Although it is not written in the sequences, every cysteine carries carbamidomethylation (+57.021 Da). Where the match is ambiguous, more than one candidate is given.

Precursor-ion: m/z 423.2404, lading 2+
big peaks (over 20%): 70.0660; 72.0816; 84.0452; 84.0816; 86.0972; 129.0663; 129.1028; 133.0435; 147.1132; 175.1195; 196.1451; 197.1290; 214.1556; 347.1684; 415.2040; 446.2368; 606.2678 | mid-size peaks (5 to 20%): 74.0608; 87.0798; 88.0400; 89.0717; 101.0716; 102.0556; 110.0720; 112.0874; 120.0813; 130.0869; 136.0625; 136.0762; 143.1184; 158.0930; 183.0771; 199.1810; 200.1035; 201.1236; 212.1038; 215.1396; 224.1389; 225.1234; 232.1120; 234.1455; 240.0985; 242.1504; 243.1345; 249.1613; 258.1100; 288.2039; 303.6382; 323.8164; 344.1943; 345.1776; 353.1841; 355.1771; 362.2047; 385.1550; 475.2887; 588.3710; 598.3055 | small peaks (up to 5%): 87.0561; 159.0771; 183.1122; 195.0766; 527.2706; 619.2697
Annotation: 84.0452: immonium E-H2O; 84.0816: immonium K-NH3; 86.0972: immonium L/I; 101.0716: immonium Q; 102.0556: a(1); 129.1028: y(1)-H2O; 130.0869: y(1)-NH3; 147.1132: y(1); 234.1455: y(2); 240.0985: b(2)-H2O; 258.1100: b(2); 344.1943: y(3)-H2O; 345.1776: y(3)-NH3; 353.1841: b(3)-H2O; 362.2047: y(3); 475.2887: y(4); 588.3710: y(5)
Candidate sequences: {"EQLIQSK": 0.98}
Modified residues: none | Chemical formula: C36H64N10O13 | Mass error: +1.0 ppm | Explained intensity: 34% | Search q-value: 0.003 | Protein: Microtubule-actin cross-linking factor 1, isoforms 1/2/3/4/5 (MACF1, Q9UPN3) | Protein's organism: Homo sapiens | Order taken from the database: E1-Q2

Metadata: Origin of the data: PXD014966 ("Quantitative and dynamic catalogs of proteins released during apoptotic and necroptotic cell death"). Sampled organism(s): Homo sapiens. Recorded for this sample: time: 7 h; method: label-free. The digest was prepared with trypsin. Which fragmentation method? HCD.